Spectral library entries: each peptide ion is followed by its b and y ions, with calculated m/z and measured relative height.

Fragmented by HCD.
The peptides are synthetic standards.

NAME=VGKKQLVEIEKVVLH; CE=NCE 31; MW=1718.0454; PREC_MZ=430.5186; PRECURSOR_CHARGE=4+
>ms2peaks
156.077;999 = y1,
157.097;40 = b2,
234.152;60 = y4++,
242.150;30 = y6+++,
269.161;320 = y2,
298.200;60 = y5++,
327.719;50 = b6++,
362.721;40 = y6++,
368.229;210 = y3,
377.253;30 = b7++,
419.263;100 = y7++,
441.774;60 = b8++,
467.298;220 = y4,
478.961;80 = y12+++,
483.785;130 = y8++,
484.305;60 = b13+++,
498.316;60 = b9++,
521.659;40 = y13+++,
521.999;70 = b14+++,
533.319;100 = y9++,
540.666;879 = y14+++,
541.346;460 = b5,
562.837;40 = b10++,
589.861;60 = y10++,
595.393;120 = y5,
626.885;80 = b11++,
653.890;50 = y11++,
654.430;130 = b6,
676.419;70 = b12++,
717.938;110 = y12++,
724.435;110 = y6,
753.498;20 = b7,
837.519;50 = y7,
882.541;30 = b8,
966.562;50 = y8,
1124.667;20 = b10

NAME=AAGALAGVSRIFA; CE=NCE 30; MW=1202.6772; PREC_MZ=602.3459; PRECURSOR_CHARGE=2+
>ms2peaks
143.081;100 = b2,
200.103;380 = b3,
237.123;130 = y2,
271.140;559 = b4,
384.224;300 = b5,
427.746;70 = b10++,
455.261;120 = b6,
467.279;20 = y9++,
484.288;20 = b11++,
506.309;50 = y4,
512.283;30 = b7,
593.341;270 = y5,
611.351;20 = b8,
692.409;110 = y6,
749.430;949 = y7,
820.468;999 = y8,
854.484;70 = b10,
933.552;380 = y9,
967.568;100 = b11,
1004.589;30 = y10,
1061.610;90 = y11

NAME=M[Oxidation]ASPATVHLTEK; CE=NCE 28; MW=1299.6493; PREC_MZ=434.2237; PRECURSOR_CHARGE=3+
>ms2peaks
147.113;180 = y1,
219.080;410 = b2,
276.155;40 = y2,
306.112;100 = b3,
314.177;290 = y5++,
363.711;140 = y6++,
377.203;180 = y3,
414.235;190 = y7++,
449.753;200 = y8++,
490.287;260 = y4,
498.280;999 = y9++,
541.796;430 = y10++,
577.314;50 = y11++,
627.346;370 = y5,
726.414;130 = y6,
827.462;250 = y7,
898.499;200 = y8,
995.552;50 = y9